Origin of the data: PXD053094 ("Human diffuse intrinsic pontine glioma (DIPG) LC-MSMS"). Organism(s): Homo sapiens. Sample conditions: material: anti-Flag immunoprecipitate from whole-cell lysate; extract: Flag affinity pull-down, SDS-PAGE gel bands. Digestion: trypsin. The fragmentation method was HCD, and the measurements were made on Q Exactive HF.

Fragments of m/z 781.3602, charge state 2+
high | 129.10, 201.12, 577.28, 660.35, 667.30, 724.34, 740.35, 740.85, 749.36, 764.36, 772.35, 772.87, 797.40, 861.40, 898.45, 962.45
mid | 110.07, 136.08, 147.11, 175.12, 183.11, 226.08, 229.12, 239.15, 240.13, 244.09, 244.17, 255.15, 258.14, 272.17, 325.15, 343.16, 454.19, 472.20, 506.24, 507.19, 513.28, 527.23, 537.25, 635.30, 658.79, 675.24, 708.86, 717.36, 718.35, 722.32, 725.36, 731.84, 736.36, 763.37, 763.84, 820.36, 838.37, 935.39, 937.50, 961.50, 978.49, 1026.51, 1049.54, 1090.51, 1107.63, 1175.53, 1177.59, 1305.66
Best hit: EVNEQTHFASM[Oxidation]PR
Certainty: 99%
Lower-ranked matches: -
Modified residues: oxidation on M11
Chemical formula: C65H100N20O23S
Precursor error: +4.3 ppm
Matched intensity: 52%
Cleavages seen: 10 of 12
Protein's organism: Homo sapiens
Peak assignments: 110.07: immonium H, 175.12: y1, 201.12: a2, 229.12: b2, 255.15: y2-NH3, 272.17: y2, 325.15: b3-H2O, 343.16: b3, 454.19: b4-H2O, 472.20: b4, 506.24: y4, 513.28: y5-CH4SO, 577.28: y5, 635.30: y11-CH4SO^2, 658.79: y11-NH3^2, 660.35: y6-CH4SO, 667.30: y11^2, 724.34: y6, 749.36: precursor-CH4SO^2, 772.35: precursor-H2O^2, 797.40: y7-CH4SO, 820.36: b7-H2O, 838.37: b7, 861.40: y7, 898.45: y8-CH4SO, 962.45: y8, 1026.51: y9-CH4SO, 1090.51: y9